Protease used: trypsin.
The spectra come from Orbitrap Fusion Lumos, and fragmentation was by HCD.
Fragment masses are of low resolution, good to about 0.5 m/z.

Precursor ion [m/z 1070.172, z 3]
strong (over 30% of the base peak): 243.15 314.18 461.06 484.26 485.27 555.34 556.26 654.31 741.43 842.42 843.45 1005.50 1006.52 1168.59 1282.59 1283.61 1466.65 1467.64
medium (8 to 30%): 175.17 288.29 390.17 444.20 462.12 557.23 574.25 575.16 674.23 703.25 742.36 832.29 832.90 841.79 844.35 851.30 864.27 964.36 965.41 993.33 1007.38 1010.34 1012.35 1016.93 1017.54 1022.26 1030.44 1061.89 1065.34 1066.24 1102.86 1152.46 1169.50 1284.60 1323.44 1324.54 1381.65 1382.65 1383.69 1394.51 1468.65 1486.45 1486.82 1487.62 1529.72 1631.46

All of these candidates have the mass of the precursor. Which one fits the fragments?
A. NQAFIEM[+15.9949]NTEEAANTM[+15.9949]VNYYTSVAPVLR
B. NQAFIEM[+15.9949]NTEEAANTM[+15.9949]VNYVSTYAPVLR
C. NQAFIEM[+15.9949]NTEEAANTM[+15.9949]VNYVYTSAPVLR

It is A, NQAFIEM[+15.9949]NTEEAANTM[+15.9949]VNYYTSVAPVLR. Matched b and y ions stand at 20 for A, 17 for B and 17 for C.

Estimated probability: 0.99
Fragment assignments: 175.17 = y1, 288.29 = y2, 484.26 = y4, 555.34 = y5, 654.31 = y6, 741.43 = y7, 842.42 = y8, 1005.50 = y9, 1168.59 = y10, 1282.59 = y11, 1381.65 = y12, 314.18 = b3, 461.06 = b4, 574.25 = b5, 703.25 = b6, 964.36 = b8, 1065.34 = b9, 1323.44 = b11, 1394.51 = b12, 1102.86 = b19^2+, 444.20 = b4-NH3, 243.15 = b2 or y4^2+, 485.27 = y4 isotope, 556.26 = y5 isotope, 742.36 = y7 isotope, 843.45 = y8 isotope, 1006.52 = y9 isotope, 1169.50 = y10 isotope, 1283.61 = y11 isotope